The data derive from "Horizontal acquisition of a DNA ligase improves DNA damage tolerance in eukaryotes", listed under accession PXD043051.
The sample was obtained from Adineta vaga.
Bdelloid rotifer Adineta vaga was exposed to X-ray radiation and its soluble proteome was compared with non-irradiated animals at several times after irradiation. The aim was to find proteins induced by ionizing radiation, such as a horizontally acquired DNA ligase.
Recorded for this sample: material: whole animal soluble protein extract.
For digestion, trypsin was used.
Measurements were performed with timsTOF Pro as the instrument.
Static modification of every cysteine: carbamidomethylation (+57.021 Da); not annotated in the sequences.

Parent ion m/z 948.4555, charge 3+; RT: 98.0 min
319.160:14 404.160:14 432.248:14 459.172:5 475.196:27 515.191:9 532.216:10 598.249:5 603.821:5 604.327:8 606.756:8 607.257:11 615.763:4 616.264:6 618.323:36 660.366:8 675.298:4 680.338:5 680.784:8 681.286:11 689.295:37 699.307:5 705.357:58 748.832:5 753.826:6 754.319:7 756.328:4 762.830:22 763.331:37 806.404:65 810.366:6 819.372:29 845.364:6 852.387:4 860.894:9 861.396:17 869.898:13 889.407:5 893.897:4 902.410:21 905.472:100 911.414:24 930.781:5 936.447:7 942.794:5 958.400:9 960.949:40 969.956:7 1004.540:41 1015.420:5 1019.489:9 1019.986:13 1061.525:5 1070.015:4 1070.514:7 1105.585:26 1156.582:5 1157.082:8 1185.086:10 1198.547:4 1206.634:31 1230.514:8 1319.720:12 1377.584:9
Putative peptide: SMANAGPNTNGSQFFITTVVTSWLDGK 0.99
Formula: C125H191N33O41S
Calculated monoisotopic mass: 2842.3596 Da
Matched intensity: 54%
Bonds covered: 17 of 26
Measured neutral mass: 2842.345 Da
Residues whose order the peaks leave open: S1-N4, P7-N10, S12-Q13, D25-K27
Fragment matches:
| m/z | ion |
|---|---|
| 319.16 | y3 |
| 404.16 | b4 |
| 432.25 | y4 |
| 475.20 | b5 |
| 515.19 | b6-NH3 |
| 532.22 | b6 |
| 603.82 | y11++ |
| 618.32 | y5 |
| 660.37 | y12++ |
| 705.36 | y6 |
| 806.40 | y7 |
| 905.47 | y8 |
| 958.40 | b10 |
| 1004.54 | y9 |
| 1015.42 | b11 |
| 1105.59 | y10 |
| 1156.58 | y21++ |
| 1157.08 | y21++ 13C |
| 1185.09 | y22++ |
| 1206.63 | y11 |
| 1230.51 | b13 |
| 1319.72 | y12 |
| 1377.58 | b14 |